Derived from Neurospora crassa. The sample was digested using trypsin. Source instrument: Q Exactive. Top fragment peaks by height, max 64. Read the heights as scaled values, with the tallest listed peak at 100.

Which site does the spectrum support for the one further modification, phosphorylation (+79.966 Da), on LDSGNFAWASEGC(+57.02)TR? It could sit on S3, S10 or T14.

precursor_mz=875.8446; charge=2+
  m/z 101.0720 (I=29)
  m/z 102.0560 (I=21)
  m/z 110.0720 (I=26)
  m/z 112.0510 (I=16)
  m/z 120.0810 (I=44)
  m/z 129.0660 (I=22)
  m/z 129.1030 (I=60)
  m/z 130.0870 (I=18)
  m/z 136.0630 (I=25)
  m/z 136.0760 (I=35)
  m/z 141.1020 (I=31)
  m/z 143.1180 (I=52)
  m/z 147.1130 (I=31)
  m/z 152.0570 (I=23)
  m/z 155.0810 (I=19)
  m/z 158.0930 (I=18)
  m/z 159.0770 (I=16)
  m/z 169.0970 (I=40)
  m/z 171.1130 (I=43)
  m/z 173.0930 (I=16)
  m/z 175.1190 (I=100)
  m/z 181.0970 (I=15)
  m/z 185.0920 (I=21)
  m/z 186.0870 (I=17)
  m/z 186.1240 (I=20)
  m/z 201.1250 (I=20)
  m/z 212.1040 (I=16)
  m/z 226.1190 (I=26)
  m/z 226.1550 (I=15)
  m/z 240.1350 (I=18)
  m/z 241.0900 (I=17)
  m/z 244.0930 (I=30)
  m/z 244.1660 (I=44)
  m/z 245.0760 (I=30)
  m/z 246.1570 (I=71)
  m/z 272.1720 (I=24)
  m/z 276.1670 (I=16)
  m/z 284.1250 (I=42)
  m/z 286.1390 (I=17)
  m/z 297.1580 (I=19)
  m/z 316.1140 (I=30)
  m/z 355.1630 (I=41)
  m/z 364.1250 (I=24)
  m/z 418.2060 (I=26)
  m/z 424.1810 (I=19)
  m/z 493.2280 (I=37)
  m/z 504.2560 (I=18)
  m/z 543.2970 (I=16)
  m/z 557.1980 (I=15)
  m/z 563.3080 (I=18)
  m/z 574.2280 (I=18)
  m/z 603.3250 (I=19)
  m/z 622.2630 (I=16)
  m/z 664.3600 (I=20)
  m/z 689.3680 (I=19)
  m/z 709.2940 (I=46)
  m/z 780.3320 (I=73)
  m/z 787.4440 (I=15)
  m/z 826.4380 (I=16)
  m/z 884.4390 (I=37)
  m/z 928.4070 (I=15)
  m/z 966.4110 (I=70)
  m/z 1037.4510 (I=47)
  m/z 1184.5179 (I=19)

The modified site is S3, giving LDS(+79.97)GNFAWASEGC(+57.02)TR. ion(s): y7 at 780.3320, y8 at 966.4110 and y9 at 1037.4510 | fits: S3 | does not fit: S10. Localization to S3 is in line with y7 at 780.3320, y8 at 966.4110 and y9 at 1037.4510; localization to T14 is not.

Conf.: 99%
Fragment assignments: 102.0560 = immonium E, 120.0810 = immonium F, 158.0930 = y1-NH3, 175.1190 = y1, 201.1250 = a2, 276.1670 = y2, 355.1630 = b4-H3PO4, 622.2630 = y5, 709.2940 = y6, 780.3320 = y7, 966.4110 = y8, 1037.4510 = y9, 1184.5179 = y10